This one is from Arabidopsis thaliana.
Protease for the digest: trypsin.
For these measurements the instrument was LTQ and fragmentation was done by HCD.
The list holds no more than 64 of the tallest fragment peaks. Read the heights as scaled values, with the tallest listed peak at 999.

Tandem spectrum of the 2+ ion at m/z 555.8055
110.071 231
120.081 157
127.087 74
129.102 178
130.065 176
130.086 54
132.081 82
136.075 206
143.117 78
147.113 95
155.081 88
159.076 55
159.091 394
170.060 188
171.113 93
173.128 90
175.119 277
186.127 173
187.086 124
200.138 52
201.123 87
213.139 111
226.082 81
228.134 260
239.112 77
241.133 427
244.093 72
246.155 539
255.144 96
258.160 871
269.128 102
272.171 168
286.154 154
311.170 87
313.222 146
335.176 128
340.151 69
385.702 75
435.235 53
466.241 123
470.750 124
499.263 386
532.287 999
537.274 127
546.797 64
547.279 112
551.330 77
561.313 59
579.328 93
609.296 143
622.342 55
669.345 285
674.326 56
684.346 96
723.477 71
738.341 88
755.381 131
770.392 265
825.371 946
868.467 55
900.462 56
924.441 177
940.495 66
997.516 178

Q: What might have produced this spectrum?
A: IGGLTHPYPR (0.99)

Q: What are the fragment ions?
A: 532.287 [y4]; 499.263 [y9^2]; 669.345 [y5]; 175.119 [y1]; 770.392 [y6]; 228.134 [b3]; 110.071 [imm. H]; 136.075 [imm. Y]; 997.516 [y9]; 272.171 [y2]; 335.176 [y5^2]; 470.750 [y8^2]; 255.144 [y2-NH3]; 171.113 [b2]; 579.328 [b6]; 143.117 [a2]; 551.330 [a6]; 385.702 [y6^2]; 940.495 [y8]; 546.797 [prec-H2O^2]; 561.313 [b6-H2O]; 435.235 [y3]; 200.138 [a3]

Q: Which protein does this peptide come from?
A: Lipoxygenase 2, chloroplastic (LOX2, P38418), residues 263 to 272; the same sequence is also encoded elsewhere (other genes: 4).

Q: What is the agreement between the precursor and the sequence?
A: We calculate m/z 555.8064, so the error is -1.6 ppm.

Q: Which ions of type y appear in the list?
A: y1, y2, y3, y4, y5, y6, y8 and y9.